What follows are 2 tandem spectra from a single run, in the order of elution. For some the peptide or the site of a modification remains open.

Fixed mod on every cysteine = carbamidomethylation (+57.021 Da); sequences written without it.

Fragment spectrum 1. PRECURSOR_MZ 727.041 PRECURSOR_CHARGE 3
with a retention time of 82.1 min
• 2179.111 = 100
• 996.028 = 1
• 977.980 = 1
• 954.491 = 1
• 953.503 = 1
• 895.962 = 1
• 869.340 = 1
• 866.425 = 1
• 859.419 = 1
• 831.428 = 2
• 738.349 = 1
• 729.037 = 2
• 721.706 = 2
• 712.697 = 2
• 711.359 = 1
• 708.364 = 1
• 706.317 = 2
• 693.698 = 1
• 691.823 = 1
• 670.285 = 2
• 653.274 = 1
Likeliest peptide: no reliable match
Measured neutral mass: 2178.101 Da

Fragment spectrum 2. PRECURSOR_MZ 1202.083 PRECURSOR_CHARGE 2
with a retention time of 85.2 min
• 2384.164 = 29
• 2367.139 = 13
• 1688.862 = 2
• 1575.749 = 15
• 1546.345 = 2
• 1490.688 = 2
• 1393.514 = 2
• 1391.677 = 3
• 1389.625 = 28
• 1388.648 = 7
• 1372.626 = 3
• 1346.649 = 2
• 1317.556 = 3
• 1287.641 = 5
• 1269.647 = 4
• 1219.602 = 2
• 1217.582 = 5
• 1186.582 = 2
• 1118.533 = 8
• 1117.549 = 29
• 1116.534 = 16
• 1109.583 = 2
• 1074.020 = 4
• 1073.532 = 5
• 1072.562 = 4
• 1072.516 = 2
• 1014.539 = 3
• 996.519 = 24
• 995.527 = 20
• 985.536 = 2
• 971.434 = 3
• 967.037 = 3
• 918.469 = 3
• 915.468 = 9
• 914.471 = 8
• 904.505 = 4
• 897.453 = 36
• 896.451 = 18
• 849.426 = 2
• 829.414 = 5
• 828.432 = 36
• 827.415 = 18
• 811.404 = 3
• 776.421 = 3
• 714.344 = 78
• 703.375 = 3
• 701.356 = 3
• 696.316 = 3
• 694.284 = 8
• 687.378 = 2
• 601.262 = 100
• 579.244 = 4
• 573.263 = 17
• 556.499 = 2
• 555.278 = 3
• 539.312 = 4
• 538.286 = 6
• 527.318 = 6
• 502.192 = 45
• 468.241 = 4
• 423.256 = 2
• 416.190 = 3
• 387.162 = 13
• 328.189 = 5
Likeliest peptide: unassigned
Measured neutral mass: 2402.151 Da

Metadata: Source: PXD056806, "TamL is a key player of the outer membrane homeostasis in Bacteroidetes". Organism: Flavobacterium johnsoniae. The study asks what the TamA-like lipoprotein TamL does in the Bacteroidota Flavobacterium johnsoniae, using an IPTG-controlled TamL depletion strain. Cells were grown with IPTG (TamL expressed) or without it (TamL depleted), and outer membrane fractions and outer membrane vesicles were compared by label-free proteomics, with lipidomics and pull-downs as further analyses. Sample details: medium: CYE medium. Protease: trypsin. MS/MS acquired on timsTOF Pro.